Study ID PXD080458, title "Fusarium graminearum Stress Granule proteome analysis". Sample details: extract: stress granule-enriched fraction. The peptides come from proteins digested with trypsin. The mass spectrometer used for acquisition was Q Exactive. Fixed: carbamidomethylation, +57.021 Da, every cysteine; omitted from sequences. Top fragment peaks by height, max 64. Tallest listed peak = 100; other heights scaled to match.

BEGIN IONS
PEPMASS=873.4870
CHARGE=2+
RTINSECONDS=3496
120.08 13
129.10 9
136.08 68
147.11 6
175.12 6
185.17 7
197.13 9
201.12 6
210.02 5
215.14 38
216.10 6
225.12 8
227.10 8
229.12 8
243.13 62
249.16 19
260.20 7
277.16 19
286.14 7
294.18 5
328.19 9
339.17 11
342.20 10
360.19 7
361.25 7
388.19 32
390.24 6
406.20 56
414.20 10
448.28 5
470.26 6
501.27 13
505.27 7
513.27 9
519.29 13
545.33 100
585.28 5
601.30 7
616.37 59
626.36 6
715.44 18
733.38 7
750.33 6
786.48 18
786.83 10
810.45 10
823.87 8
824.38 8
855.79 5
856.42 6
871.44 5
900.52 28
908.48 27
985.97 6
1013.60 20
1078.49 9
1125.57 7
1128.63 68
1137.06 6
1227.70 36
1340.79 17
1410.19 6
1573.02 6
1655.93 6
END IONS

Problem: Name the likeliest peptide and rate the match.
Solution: ELYLVDLNAVAPSTIK
P(correct): 99%
Other candidates: none found

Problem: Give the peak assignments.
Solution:
ion	m/z
y1-18	129.10
Imm-Y	136.08
y1	147.11
int DL-28	201.12
a2	215.14
b2-18	225.12
int DL	229.12
b2	243.13
int LY-28	249.16
y2	260.20
int LY	277.16
int PST	286.14
int LVD	328.19
y3	361.25
b3-18	388.19
int LYL	390.24
b3	406.20
int DLNA	414.20
y4	448.28
b4-18	501.27
b4	519.29
y5	545.33
y6	616.37
y7	715.44
b6	733.38
y8	786.48
y9	900.52
y10	1013.60
y11	1128.63
y12	1227.70
y13	1340.79